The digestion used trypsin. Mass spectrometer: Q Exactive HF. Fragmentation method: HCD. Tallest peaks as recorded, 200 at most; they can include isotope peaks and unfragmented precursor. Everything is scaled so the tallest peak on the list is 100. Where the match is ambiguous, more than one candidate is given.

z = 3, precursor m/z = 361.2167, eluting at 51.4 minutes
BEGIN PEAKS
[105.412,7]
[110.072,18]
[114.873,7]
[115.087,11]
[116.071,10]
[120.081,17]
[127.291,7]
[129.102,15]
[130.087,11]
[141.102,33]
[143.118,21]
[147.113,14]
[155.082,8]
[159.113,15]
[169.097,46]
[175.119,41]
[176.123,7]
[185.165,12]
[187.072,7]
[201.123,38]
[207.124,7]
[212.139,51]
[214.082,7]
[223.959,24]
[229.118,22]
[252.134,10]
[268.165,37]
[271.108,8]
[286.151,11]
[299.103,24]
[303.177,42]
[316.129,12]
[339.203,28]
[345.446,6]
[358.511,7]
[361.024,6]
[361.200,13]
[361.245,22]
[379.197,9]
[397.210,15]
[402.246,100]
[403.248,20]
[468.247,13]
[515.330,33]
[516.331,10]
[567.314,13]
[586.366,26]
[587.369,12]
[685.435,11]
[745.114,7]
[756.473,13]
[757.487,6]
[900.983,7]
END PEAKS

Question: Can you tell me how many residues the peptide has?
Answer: The peptide is 10 residues long.

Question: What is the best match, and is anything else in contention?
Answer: {"VEPAVAIVQR": "99%"}

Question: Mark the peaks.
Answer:
141.102 → int. PA-CO
169.097 → int. PA
175.119 → y(1)
176.123 → y(1) M+1
201.123 → a(2)
229.118 → b(2)
268.165 → int. PAV
286.151 → y(2)-NH3
303.177 → y(2)
339.203 → int. PAVA
379.197 → b(4)-H2O
397.210 → b(4)
402.246 → y(3)
403.248 → y(3) M+1
515.330 → y(4)
516.331 → y(4) M+1
567.314 → b(6)
586.366 → y(5)
587.369 → y(5) M+1
685.435 → y(6)
756.473 → y(7)

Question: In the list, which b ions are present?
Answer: b2, b4 and b6.